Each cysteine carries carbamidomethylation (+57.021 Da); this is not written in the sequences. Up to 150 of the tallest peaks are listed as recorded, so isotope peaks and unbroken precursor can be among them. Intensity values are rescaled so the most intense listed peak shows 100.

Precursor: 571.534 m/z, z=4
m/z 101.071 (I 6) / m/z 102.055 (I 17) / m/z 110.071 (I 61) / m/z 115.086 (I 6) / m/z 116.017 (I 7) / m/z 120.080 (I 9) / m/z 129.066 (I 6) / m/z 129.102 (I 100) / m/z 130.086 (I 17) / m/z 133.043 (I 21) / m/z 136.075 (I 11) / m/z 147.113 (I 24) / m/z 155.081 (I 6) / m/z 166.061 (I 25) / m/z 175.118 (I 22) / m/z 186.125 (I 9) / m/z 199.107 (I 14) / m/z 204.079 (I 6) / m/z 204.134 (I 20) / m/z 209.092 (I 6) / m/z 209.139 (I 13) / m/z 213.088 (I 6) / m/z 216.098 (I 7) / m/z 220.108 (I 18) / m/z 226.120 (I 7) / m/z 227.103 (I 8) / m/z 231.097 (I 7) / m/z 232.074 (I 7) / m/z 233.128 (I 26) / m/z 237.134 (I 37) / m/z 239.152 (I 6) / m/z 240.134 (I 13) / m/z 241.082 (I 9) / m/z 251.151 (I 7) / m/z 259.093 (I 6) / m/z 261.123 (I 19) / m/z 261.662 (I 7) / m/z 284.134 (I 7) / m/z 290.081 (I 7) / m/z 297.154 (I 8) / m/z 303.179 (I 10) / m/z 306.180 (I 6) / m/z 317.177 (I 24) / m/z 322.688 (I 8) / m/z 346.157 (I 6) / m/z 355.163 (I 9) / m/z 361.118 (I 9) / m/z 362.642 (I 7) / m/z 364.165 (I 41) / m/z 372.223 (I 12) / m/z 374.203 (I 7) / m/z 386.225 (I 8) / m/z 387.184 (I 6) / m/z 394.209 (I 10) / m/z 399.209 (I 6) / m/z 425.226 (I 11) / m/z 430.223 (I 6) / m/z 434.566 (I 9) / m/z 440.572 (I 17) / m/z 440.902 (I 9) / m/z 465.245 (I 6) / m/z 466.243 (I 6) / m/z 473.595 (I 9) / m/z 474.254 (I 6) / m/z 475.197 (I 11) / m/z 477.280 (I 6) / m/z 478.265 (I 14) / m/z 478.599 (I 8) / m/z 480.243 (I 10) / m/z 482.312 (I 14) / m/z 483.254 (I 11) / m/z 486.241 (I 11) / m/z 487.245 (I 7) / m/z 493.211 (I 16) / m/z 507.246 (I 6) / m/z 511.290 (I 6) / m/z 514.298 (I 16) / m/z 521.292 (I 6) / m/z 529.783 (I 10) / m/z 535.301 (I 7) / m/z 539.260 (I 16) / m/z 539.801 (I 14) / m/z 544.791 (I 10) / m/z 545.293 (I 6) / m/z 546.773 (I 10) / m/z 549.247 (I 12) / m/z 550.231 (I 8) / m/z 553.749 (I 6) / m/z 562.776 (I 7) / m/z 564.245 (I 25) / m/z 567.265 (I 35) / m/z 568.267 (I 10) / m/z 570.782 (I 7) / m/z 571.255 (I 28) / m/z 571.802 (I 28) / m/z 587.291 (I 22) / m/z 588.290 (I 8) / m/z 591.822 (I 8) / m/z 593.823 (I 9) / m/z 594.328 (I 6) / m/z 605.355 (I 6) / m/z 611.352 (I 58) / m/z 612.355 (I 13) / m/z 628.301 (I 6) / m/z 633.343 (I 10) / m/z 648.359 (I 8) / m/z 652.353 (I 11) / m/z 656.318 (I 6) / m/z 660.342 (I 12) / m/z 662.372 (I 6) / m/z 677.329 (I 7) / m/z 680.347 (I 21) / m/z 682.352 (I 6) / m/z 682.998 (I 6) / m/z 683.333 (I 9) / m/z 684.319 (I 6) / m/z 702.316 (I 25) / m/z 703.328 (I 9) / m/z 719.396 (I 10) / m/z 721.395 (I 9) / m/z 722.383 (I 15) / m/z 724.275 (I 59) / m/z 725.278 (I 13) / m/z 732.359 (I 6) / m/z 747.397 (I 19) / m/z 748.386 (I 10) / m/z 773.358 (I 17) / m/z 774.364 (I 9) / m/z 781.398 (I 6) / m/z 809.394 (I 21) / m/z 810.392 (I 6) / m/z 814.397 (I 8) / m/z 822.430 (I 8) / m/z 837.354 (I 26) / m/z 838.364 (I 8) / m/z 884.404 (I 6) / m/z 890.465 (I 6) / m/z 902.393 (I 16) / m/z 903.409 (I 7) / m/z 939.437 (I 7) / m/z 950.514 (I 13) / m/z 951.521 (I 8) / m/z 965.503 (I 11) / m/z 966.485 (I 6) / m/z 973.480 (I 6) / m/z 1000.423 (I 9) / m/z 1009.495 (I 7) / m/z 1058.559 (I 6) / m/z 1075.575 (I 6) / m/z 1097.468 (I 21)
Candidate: VHQRIHTGEKPYICAECGK (prob. 0.99)
Modifications: only the fixed ones
Molecular formula: C97H155N31O29S2
Monoisotopic mass: 2282.1048 Da
Share of listed intensity explained: 35%
Observed mass: 2282.107 Da
Order taken from the database: V1-H2, Q3-R4, I5-H6, T7-E9
Fragment assignments:
| m/z | ion |
|---|---|
| 147.11 | y1 +K |
| 204.13 | y2 +G |
| 364.17 | y3 +C |
| 493.21 | y4 +E |
| 564.25 | y5 +A |
| 724.28 | y6 +C |
| 362.64 | y6(2+) |
| 837.35 | y7 +I |
| 1000.42 | y8 +Y |
| 1097.47 | y9 +P |
| 549.25 | y9(2+) |
| 683.00 | y17(3+) |
| 237.13 | b2 +VH |
| 521.29 | b4 +QR |
| 386.23 | b6(2+) +IH |
| 1058.56 | b9 +TGE |
| 529.78 | b9(2+) |
| 593.82 | b10(2+) +K |
| 129.10 | y1-H2O |
| 130.09 | y1-NH3 |
| 186.13 | y2-H2O |
| 346.16 | y3-H2O |
| 475.20 | y4-H2O |
| 633.34 | b11-H2O(2+) |
| 209.14 | a2 |
| 361.12 | CAE internal |
| 101.07 | Q immonium |
| 102.06 | E immonium |
| 110.07 | H immonium |
| 133.04 | C(cam) immonium |
| 136.08 | Y immonium |
| 594.33 | b10(2+) iso1 |
| 683.33 | y17(3+) iso1 |
| 725.28 | y6 iso1 |
| 838.36 | y7 iso1 |

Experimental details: Experimental condition: run type: standard. Which fragmentation method? HCD. These are synthetic peptides, not a digest.